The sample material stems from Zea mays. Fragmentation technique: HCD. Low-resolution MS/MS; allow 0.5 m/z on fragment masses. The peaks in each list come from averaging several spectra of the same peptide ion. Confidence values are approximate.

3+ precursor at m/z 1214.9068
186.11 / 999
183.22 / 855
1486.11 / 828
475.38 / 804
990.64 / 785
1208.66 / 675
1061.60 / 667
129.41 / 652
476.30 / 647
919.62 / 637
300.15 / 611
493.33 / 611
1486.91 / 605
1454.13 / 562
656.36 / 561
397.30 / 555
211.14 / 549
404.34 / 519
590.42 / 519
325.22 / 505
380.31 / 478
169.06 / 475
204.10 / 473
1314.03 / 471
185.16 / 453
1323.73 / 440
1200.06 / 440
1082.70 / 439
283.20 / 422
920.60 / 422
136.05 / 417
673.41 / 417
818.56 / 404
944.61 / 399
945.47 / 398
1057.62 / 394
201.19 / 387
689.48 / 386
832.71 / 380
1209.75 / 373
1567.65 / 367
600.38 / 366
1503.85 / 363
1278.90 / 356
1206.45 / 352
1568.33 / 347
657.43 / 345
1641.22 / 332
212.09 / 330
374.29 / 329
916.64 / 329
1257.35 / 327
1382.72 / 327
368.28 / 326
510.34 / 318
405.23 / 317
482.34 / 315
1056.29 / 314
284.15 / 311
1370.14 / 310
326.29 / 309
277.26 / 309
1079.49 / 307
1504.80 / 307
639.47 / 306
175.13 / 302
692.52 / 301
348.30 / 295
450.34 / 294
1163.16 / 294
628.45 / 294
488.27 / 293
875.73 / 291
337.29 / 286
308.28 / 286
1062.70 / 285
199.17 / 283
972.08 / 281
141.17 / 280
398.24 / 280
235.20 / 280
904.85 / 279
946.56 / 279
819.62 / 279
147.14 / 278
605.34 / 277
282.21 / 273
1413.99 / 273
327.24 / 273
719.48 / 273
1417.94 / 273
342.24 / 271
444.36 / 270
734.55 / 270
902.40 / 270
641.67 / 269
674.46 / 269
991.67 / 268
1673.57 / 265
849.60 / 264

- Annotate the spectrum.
  147.14 -> y1+ +K, 204.10 -> y2+ +G, 404.34 -> y4+ +SI, 475.38 -> y5+ +A, 590.42 -> y6+ +D, 689.48 -> y7+ +V, 818.56 -> y8+ +E, 919.62 -> y9+ +T, 990.64 -> y10+ +A, 1061.60 -> y11+ +A, 1208.66 -> y12+ +F, 1323.73 -> y13+ +D, 1082.70 -> y19++, 1257.35 -> y22++ +DYA, 1314.03 -> y23++ +I, 1370.14 -> y24++ +L, 1413.99 -> y25++ +S, 972.08 -> y26+++ +S, 1486.11 -> y27++ +G, 1567.65 -> y28++ +Y, 300.15 -> b3+ +ANN, 397.30 -> b4+ +P, 199.17 -> b4++, 510.34 -> b5+ +L, 673.41 -> b6+ +Y, 337.29 -> b6++, 282.21 -> b3-H2O+, 186.11 -> b2+ or y2-H2O+, 136.05 -> imm Y, 920.60 -> y9+ iso1, 991.67 -> y10+ iso1, 1062.70 -> y11+ iso1, 1209.75 -> y12+ iso1

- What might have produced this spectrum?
  - ANNPLYGSSLIDYAHIEQWM[Oxidation]DFAATEVDASIGK, 85%
- ANNPLYGSSLIDYAHIEQW[Oxidation]MDFAATEVDASIGK, 10%
Same sequence; the site is what is uncertain.

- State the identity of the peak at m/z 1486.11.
  The m/z 1486.11 peak is y27++, meaning the last 27 residues (GSSLIDYAHIEQWMDFAATEVDASIGK), charge 2+.

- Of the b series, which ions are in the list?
  b3, b4, b5 and b6.

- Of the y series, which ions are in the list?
  y1, y2, y4, y5, y6, y7, y8, y9, y10, y11, y12, y13, y19, y22, y23, y24, y25, y26, y27 and y28.